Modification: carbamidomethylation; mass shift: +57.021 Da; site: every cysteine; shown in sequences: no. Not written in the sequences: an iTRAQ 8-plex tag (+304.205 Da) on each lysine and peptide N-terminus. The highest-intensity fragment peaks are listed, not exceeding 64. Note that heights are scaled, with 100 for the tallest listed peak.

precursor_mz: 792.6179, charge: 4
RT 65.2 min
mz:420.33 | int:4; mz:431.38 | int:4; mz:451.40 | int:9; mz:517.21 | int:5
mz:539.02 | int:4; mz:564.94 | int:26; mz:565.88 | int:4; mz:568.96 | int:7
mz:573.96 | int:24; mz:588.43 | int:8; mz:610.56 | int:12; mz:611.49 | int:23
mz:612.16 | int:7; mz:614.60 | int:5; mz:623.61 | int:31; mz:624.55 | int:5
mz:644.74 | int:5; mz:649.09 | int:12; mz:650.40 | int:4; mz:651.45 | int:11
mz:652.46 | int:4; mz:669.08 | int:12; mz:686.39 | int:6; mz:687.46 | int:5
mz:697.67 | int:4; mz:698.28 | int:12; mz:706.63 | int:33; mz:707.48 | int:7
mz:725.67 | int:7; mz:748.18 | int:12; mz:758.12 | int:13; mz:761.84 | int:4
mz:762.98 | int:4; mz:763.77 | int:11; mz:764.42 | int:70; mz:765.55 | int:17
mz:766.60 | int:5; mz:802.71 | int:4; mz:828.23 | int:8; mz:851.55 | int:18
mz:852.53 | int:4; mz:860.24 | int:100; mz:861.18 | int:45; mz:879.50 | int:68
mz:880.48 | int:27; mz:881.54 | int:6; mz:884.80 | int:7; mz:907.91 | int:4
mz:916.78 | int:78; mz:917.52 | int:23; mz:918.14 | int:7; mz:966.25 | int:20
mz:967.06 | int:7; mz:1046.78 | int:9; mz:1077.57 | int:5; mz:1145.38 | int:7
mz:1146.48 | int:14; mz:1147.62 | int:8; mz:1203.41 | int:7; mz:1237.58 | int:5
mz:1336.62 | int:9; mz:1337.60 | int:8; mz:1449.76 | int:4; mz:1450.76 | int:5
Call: DCAIDPTCVLCM[+15.9949]DCFQSSVHK, probability 99%
Mods: oxidation on M12 | Mass error: -1.6 ppm | Intensity explained: 60% | Bond coverage: 13 of 20 | Observed mass: 3166.442 Da | Order taken from the database: C2-A3, P6-T7, C11-M12, F15-V19
Explained peaks:
y11++ 860.24
y12++ or y20+++ 916.78
b4 764.42
b5 879.50
y9++ 706.63
b5 M+1 880.48
y11+++ 573.96
y12+++ 611.49
y13++ 966.25
b4 M+1 765.55
b9++ 669.08
y8++ 649.09
b3 651.45
y16+++ 763.77
b9 1336.62
y1 451.40
y2 588.43
b9 M+1 1337.60
y7++ 568.96
b8 1237.58
b7 1077.57
b1 420.33
b10 1449.76
b3 M+1 652.46

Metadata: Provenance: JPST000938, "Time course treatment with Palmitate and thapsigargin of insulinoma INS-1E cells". The sample was obtained from Rattus rattus. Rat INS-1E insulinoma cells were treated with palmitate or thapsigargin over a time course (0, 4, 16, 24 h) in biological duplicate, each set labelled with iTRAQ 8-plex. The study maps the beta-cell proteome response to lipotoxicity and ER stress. Conditions of this sample: material: INS-1E insulinoma cells; strain: INS-1E. The peptides result from digestion with trypsin. Acquired on LTQ Orbitrap Velos with CID. Fragment masses are of low resolution, good to about 0.5 m/z.